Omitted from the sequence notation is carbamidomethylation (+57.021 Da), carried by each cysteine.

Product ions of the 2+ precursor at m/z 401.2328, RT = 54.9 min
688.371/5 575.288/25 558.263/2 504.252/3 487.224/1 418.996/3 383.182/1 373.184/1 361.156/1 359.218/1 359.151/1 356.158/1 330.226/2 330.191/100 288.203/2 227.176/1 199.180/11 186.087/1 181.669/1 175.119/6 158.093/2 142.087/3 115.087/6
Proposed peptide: LIANNTR, probability 99%
PTMs: none | Calculated mass: 800.4505 Da | Error: +0.7 ppm | Backbone bonds with an ion: 4 of 6 | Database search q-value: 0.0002 | From protein: Diacylglycerol acyltransferase/mycolyltransferase Ag85A (fbpA, P9WQP3) | Species: Mycobacterium tuberculosis | Measured neutral mass: 800.451 Da
What each peak is:
688.371/5[y6] 575.288/25[y5] 558.263/2[y5-NH3] 504.252/3[y4] 487.224/1[y4-NH3] 418.996/3[?] 383.182/1[?] 373.184/1[y3-NH3] 361.156/1[?] 359.218/1[?] 359.151/1[?] 356.158/1[?] 330.226/2[?] 330.191/100[?] 288.203/2[?] 227.176/1[b2] 199.180/11[a2] 186.087/1[?] 181.669/1[?] 175.119/6[y1] 158.093/2[y1-NH3] 142.087/3[?] 115.087/6[?]

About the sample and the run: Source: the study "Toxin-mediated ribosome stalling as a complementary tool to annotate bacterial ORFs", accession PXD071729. Biological source: Mycobacterium tuberculosis H37Rv. Proteins were digested with trypsin. Data were collected on Orbitrap Eclipse.